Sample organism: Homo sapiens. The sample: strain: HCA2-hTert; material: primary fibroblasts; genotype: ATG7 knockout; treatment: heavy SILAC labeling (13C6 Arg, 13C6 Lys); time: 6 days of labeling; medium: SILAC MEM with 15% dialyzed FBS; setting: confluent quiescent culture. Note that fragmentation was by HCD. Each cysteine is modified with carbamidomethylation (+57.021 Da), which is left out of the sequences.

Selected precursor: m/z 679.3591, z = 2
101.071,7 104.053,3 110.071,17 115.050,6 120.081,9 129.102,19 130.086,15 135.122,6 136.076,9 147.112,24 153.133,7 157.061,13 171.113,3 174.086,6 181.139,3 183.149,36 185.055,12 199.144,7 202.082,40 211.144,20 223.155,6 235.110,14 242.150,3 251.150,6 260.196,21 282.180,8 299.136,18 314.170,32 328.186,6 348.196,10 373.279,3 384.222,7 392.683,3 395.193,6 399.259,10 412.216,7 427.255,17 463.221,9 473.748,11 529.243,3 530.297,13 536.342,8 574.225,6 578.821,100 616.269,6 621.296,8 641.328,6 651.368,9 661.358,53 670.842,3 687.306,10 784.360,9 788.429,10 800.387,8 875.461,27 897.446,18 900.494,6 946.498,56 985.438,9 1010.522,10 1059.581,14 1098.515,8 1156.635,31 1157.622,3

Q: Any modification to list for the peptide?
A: No, there is none to report.

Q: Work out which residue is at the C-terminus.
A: Lysine (K)

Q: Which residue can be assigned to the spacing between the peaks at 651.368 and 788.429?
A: Taking the difference yields 137.061, in agreement with histidine (H), residue mass 137.059.

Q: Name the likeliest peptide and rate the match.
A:
1. SNPLASHDYILK [very high, 99%]

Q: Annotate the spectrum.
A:
110.071: H immonium
129.102: y1-18
130.086: y1-17
136.076: Y immonium
147.112: y1
174.086: a2
183.149: internal PL-28
185.055: b2-17
202.082: b2
211.144: internal PL
260.196: y2
282.180: internal PLA
299.136: b3
373.279: y3
384.222: a4
395.193: b4-17
412.216: b4
473.748: y8(2+)
529.243: internal HDYI
530.297: y9(2+)
536.342: y4
578.821: y10(2+)
621.296: internal PLASHD
651.368: y5
670.842: prec-17(2+)
788.429: y6
875.461: y7
946.498: y8
985.438: b9
1059.581: y9
1098.515: b10
1156.635: y10

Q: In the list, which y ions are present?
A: y1, y2, y3, y4, y5, y6, y7, y8, y9 and y10.

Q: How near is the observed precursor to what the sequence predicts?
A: The calculated value is m/z 679.3592, and the resulting error is -0.1 ppm.

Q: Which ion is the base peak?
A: Peak at m/z 578.821, assigned y10(2+): the last 10 residues (PLASHDYILK), charge 2+.